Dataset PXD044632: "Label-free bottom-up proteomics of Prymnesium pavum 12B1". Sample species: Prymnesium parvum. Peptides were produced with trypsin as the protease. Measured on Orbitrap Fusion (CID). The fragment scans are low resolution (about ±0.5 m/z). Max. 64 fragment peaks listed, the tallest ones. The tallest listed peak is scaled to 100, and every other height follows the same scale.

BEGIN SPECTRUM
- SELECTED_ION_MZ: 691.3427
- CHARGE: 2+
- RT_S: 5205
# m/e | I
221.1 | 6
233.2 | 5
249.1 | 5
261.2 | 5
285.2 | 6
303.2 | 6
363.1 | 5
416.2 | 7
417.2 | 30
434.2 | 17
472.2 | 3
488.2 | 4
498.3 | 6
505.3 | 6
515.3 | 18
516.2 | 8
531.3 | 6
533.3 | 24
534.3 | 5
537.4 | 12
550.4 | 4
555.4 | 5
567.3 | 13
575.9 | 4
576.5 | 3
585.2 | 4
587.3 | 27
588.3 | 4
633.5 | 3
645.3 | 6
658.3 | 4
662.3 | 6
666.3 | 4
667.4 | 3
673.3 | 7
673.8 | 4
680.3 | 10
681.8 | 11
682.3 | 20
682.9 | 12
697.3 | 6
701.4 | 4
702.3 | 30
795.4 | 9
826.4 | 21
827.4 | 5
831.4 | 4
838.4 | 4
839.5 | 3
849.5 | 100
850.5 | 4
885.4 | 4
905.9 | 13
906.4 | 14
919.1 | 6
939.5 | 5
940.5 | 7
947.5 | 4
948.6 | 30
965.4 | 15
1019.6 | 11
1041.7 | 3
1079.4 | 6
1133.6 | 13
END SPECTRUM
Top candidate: TFNAVFDGLNQR [firm, 99%]
Error: -5.6 ppm; Share of listed intensity explained: 66%; Bond coverage: 8 of 11; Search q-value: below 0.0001; Species: Prymnesium parvum; Precursor neutral mass: 1380.671 Da
Annotation: a2 at 221.1, b2 at 249.1, y2-H2O at 285.2, y2 at 303.2, b3 at 363.1, b4-H2O at 416.2, y3 at 417.2, b4 at 434.2, a5 at 505.3, b5-H2O at 515.3, b5 at 533.3, b5 isotope at 534.3, y10++ at 567.3, y5 at 587.3, y5 isotope at 588.3, b6-H2O at 662.3, b6 at 680.3, precursor-H2O++ at 682.3, y6 at 702.3, b7 at 795.4, y7-H2O at 831.4, y7 at 849.5, y7 isotope at 850.5, b9-H2O at 947.5, y8 at 948.6, b9 at 965.4, y9 at 1019.6, y10 at 1133.6